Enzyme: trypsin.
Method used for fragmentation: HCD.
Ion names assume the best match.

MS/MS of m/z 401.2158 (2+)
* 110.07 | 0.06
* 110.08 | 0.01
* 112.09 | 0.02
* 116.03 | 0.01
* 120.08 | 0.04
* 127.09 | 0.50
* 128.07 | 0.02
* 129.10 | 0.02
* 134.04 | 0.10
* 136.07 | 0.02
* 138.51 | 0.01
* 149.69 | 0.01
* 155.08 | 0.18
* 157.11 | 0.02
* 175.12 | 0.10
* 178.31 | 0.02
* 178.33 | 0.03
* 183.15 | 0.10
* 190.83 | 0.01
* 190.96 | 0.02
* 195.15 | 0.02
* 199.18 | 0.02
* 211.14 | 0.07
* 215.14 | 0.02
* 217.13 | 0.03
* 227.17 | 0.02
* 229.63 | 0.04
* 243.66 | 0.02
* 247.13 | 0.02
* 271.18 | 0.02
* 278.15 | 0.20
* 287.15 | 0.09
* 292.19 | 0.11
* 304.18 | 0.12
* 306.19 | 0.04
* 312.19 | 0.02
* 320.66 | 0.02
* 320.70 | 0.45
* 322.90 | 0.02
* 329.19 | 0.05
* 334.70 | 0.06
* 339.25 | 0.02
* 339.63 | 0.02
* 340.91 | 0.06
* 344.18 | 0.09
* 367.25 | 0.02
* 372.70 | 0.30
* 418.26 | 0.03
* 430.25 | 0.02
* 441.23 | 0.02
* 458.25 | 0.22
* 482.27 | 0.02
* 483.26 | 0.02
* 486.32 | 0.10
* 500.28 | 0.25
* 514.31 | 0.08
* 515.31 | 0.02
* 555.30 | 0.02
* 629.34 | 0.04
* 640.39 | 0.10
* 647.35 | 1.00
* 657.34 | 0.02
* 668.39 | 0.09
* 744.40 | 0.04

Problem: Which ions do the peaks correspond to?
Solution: y1 = 134.04; y2 = 247.13; y3 = 344.18; y4 = 500.28; y5 = 647.35; y6 = 744.40; y6 2+ = 372.70; b2 = 155.08; b4 = 458.25; b4 2+ = 229.63; b5 = 555.30; b5 2+ = 278.15; b6 = 668.39; b6 2+ = 334.70; y1-H2O = 116.03; y4-H2O = 482.27; y4-NH3 = 483.26; y5-H2O = 629.34; b4-NH3 = 441.23; a2 = 127.09; a4 = 430.25; a6 = 640.39; internal-PI-CO = 183.15; internal-PI = 211.14; internal-FR = 304.18; internal-RPI = 367.25; internal-FRPI = 514.31; immonium R-NH3 = 112.09; immonium F = 120.08

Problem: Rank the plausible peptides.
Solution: {"GPFRPID": "very strong"}